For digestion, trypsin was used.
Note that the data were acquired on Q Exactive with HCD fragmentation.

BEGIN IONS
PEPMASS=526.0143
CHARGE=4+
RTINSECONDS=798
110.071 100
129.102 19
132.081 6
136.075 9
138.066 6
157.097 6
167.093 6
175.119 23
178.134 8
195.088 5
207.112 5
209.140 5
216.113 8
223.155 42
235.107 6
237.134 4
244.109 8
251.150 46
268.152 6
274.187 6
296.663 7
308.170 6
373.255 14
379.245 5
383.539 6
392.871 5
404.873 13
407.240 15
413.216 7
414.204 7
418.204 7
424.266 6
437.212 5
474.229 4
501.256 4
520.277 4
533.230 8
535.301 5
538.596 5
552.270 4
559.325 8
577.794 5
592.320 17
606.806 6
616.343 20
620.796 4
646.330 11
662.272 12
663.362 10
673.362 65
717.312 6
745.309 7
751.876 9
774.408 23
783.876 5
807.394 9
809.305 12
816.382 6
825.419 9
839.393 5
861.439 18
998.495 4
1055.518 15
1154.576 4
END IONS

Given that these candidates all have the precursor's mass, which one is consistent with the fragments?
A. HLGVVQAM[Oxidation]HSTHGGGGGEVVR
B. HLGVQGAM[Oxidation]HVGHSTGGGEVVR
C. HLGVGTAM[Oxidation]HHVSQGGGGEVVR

(B)

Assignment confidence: 99%
Fragment annotation: 110.071 imm. H; 129.102 int(GV-CO); 157.097 int(GV); 167.093 int(GH-CO); 175.119 y1; 195.088 int(GH); 209.140 int(HV-CO); 223.155 a2; 237.134 int(HV); 251.150 b2; 268.152 b5++; 274.187 y2; 296.663 b6++; 308.170 b3; 373.255 y3; 379.245 a4; 407.240 b4; 414.204 b12+++; 474.229 b9++; 535.301 b5; 552.270 b11++; 559.325 y5; 577.794 y12++; 592.320 b6; 616.343 y6; 620.796 b12++; 646.330 y13++; 663.362 b7; 673.362 y7; 751.876 y16-CH4SO++; 774.408 y8; 783.876 y16++; 839.393 y17-NH3++; 861.439 y9; 998.495 y10; 1055.518 y11; 1154.576 y12